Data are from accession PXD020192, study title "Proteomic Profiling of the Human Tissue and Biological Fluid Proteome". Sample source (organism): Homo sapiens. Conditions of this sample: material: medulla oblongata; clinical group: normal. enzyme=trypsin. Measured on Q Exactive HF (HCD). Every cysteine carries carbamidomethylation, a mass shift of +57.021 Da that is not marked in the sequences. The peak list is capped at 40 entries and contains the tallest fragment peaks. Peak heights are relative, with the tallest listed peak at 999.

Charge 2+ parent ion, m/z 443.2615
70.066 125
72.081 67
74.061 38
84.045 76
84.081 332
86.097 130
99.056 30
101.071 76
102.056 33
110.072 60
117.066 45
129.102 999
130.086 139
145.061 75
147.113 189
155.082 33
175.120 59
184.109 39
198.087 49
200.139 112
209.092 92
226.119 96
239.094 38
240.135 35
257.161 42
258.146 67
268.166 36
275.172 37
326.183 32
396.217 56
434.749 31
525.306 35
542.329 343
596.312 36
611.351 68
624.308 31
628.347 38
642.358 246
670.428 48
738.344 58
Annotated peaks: 70.066 (P immonium), 84.045 (Q-NH3 immonium), 84.081 (K-NH3 immonium), 86.097 (L/I immonium), 101.071 (Q immonium), 117.066 (a2), 129.102 (y1-H2O), 130.086 (y1-NH3), 145.061 (b2), 147.113 (y1), 198.087 (b3-H2O), 257.161 (y2-H2O), 258.146 (y2-NH3), 268.166 (internal-PGL), 275.172 (y2), 326.183 (b4-H2O), 434.749 (precursor-NH3++), 525.306 (y5-NH3), 542.329 (y5), 611.351 (b7), 670.428 (y6)
Candidate: GSAKPGLQK, 99%
Modifications: none
Error: +0.5 ppm
Intensity explained: 71%
Backbone bonds with an ion: 5 of 8
Source protein: Carbonic anhydrase 2 (CA2, P00918)
Measured neutral mass: 884.508 Da
Residues the ladder does not order: G1-S2, P5-L7